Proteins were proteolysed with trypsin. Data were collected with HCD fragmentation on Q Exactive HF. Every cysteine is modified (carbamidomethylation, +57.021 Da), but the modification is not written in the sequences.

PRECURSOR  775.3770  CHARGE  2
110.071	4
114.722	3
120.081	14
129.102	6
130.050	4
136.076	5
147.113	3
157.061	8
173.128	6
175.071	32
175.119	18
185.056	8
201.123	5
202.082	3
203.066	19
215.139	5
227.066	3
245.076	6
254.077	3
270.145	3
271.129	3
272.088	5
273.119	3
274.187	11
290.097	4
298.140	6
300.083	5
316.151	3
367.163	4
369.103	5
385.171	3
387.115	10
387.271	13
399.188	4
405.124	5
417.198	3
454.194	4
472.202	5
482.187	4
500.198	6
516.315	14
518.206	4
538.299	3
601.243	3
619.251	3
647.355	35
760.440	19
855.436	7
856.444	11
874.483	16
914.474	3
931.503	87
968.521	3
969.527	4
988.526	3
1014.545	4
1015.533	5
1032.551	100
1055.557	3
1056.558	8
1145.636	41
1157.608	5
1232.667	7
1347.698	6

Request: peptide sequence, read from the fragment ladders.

In neutral form, the 2+ precursor at m/z 775.3770 has a mass of 1548.739 Da.

Series: y; read from: C-terminus; start: water plus a proton (19.018):
y1 175.119: +156.101 = R
y2 274.187: +99.068 = V
y3 387.271: +113.084 = L/I
y4 516.315: +129.044 = E
y5 647.355: +131.040 = M
y6 760.440: +113.085 = L/I
y7 874.483: +114.043 = N
y8 931.503: +57.020 = G
y9 1032.551: +101.048 = T
y10 1145.636: +113.085 = L/I
y11 1232.667: +87.031 = S
y12 1347.698: +115.031 = possibly D
Gap from the last y ion to MH+: 202.05 = maybe D + S; order not shown

b ladder, read from the N-terminal end, beginning with a proton (1.007):
b2 203.066: +202.059 = maybe A + M, or D + S; order not shown
b4 405.124: +202.058 = maybe A + M, or D + S; order not shown
b5 518.206: +113.082 = L/I
b6 619.251: +101.045 = T

Putting the steps together: <gap 202.059><gap 115.031>SLTGNLMELVR. This is not a full sequence. L is written for L/I.

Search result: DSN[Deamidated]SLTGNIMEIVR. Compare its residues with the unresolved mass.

202.059: DS, 202.059 by calculation
115.031: N[Deamidated], 115.027 by calculation
Peptide mass: 1548.745 Da (calculated).

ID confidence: firm
Annotation:
173.128 internal SL-CO
175.071 a2+
175.119 y1+
185.056 b2-H2O+
201.123 internal SL
203.066 b2+
215.139 internal LT
273.119 internal TGN
274.187 y2+
290.097 a3+
298.140 internal N[Deamidated]SL-H2O
300.083 b3-H2O+
316.151 internal N[Deamidated]SL
387.115 b4-H2O+
387.271 y3+
405.124 b4+
417.198 internal N[Deamidated]SLT
500.198 b5-H2O+
516.315 y4+
518.206 b5+
601.243 b6-H2O+
619.251 b6+
647.355 y5+
760.440 y6+
874.483 y7+
914.474 y8-NH3+
931.503 y8+
1014.545 y9-H2O+
1015.533 y9-NH3+
1032.551 y9+
1145.636 y10+
1232.667 y11+
1347.698 y12+